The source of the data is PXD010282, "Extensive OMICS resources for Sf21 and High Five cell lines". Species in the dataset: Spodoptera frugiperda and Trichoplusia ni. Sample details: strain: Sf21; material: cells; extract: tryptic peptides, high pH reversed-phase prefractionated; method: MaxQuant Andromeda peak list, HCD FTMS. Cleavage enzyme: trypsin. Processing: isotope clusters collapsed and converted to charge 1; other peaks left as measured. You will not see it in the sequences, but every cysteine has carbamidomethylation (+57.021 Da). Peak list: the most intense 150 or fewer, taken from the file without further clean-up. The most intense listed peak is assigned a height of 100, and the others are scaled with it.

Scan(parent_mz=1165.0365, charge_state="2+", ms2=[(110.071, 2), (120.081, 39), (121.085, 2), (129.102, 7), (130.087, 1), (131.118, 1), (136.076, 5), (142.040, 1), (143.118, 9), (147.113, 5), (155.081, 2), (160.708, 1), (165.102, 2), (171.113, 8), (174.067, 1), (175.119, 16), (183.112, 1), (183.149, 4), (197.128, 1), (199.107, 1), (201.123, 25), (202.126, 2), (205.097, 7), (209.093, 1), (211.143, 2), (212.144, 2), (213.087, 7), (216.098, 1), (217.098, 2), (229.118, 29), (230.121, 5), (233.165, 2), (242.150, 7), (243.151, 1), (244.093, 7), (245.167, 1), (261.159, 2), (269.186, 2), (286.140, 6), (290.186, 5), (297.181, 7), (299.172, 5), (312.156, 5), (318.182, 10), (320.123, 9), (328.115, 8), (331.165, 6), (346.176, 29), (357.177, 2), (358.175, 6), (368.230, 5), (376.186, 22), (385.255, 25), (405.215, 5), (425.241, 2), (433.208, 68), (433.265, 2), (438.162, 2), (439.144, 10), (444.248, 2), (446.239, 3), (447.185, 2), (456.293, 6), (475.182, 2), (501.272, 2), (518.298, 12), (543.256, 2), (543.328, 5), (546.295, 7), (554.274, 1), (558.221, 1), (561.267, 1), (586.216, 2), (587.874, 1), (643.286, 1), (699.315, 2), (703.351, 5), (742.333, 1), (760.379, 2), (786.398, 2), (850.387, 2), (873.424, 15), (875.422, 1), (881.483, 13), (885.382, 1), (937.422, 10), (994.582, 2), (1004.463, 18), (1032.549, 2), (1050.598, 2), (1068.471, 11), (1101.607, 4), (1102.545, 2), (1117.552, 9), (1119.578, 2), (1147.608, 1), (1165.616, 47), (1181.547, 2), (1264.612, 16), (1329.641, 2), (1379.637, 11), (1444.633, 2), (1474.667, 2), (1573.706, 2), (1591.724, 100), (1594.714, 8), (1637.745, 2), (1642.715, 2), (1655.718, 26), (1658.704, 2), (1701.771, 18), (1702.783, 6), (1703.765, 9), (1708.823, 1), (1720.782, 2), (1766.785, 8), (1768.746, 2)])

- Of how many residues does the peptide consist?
  It has 20 residues.

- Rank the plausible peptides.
  DLFGIQPDDFLMSM(+15.99)CSAPLR
Confidence: 99%

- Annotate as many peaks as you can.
  175.119: y1
385.255: y3
456.293: y4
543.328: y5
703.351: y6
850.387: y7
937.422: y8
1068.471: y9
1181.547: y10
1655.718: y14
229.118: b2
376.186: b3
433.208: b4
546.295: b5
368.230: y3-NH3
873.424: y8-CH4SO
1004.463: y9-CH4SO
1117.552: y10-CH4SO
1264.612: y11-CH4SO
1379.637: y12-CH4SO
1591.724: y14-CH4SO
358.175: b3-H2O
1768.746: b15-H2O
201.123: a2
405.215: a4
518.298: a5
299.172: internal GIQ
318.182: internal LFG
328.115: internal PDD
446.239: internal FGIQ
475.182: internal PDDF
120.081: Imm-F
121.085: Imm-F isotope
202.126: a2 isotope
230.121: b2 isotope

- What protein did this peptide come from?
  Phosphatidylinositol 4-phosphate 5-kinase type-1 alpha isoform X1 (LOC118279793, A0A9R0DIK1, Spodoptera frugiperda), residues 154 to 173 (not unique: other genes encoding it, 1).

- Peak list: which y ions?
  y1, y3, y4, y5, y6, y7, y8, y9, y10 and y14.